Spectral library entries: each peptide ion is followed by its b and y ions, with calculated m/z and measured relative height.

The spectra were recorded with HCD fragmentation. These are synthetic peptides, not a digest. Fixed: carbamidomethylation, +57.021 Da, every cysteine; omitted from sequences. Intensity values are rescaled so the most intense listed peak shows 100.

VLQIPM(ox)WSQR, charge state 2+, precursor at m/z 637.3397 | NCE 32
175.119 14 y1
213.160 28 b2
303.178 1 y2
341.218 68 b3
390.210 5 y3
410.692 26 y6^2+
454.302 4 b4
467.234 3 y7^2+
576.289 6 y4
723.324 2 y5
820.377 100 y6
933.461 18 y7
1061.520 14 y8
1099.560 2 b9

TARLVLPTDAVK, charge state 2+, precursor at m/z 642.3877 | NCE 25
147.113 100 y1
173.092 3 b2
246.181 40 y2
317.218 70 y3
329.193 16 b3
376.245 2 b7^2+
426.769 3 b8^2+
432.245 7 y4
442.277 3 b4
484.282 72 b9^2+
519.801 99 b10^2+
533.293 3 y5
541.346 20 b5
556.345 6 y10^2+
569.335 17 b11^2+
591.864 4 y11^2+
630.346 53 y6
654.430 94 b6
743.430 14 y7
842.498 6 y8
852.530 7 b8
955.582 10 y9
967.557 72 b9
1038.594 74 b10
1137.663 86 b11

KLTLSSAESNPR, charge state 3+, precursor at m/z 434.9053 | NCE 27
136.589 1 y2^2+
175.119 7 y1
237.127 2 y4^2+
242.186 3 b2
272.172 39 y2
301.648 1 y5^2+
337.167 2 y6^2+
343.234 5 b3
386.215 17 y3
456.318 13 b4
473.247 100 y4
543.350 8 b5
602.289 75 y5
630.382 24 b6
673.326 17 y6
701.419 22 b7
760.358 7 y7
830.462 6 b8
847.390 1 y8